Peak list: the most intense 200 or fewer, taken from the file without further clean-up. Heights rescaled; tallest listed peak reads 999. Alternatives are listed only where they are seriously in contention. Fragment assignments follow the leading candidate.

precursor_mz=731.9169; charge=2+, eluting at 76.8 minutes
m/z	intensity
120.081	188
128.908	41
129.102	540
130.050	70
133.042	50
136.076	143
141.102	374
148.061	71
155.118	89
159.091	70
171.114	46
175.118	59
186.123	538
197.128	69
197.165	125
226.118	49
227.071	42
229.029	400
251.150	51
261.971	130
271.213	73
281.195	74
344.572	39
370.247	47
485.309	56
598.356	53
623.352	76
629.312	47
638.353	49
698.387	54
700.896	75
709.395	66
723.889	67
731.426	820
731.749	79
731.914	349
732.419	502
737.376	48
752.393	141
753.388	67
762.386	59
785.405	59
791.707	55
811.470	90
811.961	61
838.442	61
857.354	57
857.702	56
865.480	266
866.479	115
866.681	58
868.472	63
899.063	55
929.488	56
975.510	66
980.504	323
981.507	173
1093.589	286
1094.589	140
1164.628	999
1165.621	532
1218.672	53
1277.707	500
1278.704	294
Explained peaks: immonium Y = 136.08, y1 = 175.12, a2 = 271.21, b2-H2O = 281.20, b3 = 370.25, b5 = 598.36, y5 = 623.35, parent^2+ = 731.91, parent^2+ M+1 = 732.42, y6 = 752.39, y7 = 865.48, y7 M+1 = 866.48, y8 = 980.50, y8 M+1 = 981.51, y9 = 1093.59, y9 M+1 = 1094.59, y10 = 1164.63, y11 = 1277.71, y11 M+1 = 1278.70
Top candidate: K[Carbamidomethyl]LALDIEIATYR (confidence 45%) / [Carbamidomethyl]-KLALDIEIATYR (confidence 40%) / [Carbamidomethyl]-KLALDLEIATYR (confidence 5%)
Precursor neutral mass: 1461.819 Da

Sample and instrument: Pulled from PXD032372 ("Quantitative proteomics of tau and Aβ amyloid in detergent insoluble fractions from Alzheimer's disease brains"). Taxon: Homo sapiens. Sample conditions: material: frontal cortex; clinical group: Alzheimer's disease. Proteolysis was carried out with Lys-N. Fragmentation: HCD; instrument: Orbitrap Eclipse.